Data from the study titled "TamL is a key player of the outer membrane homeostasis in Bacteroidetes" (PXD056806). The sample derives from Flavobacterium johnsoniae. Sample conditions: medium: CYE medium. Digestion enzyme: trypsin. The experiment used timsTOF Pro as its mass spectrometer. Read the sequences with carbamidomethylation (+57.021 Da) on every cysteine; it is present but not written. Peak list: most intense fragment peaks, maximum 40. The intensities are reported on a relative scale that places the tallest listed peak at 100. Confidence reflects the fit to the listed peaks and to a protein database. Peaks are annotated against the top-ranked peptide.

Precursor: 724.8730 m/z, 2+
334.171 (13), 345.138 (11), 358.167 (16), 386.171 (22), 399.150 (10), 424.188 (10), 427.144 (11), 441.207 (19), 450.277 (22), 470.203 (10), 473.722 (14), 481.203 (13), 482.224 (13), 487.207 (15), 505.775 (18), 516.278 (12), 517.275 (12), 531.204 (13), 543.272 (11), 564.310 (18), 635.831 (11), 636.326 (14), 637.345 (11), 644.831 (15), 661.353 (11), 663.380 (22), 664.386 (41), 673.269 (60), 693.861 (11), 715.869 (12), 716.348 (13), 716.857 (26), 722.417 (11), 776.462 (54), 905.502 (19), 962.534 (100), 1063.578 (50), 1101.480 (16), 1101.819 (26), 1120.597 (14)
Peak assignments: y4 = 450.277 | y5 = 564.310 | y6 = 663.380 | y7 = 776.462 | y8 = 905.502 | y9 = 962.534 | y10 = 1063.578 | b4 = 386.171 | b5 = 487.207 | b7 = 673.269 | y12-H2O 2+ = 644.831 | precursor-H2O 2+ = 715.869 | precursor-NH3 2+ = 716.348 | int NET = 345.138
Match: AANETGEIVNGFVK (0.99)
Elemental formula: C63H101N17O22 | Precursor error: +0.5 ppm | Explained intensity: 53% | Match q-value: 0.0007 | Observed mass: 1447.731 Da | Termini: one end was not made by the enzyme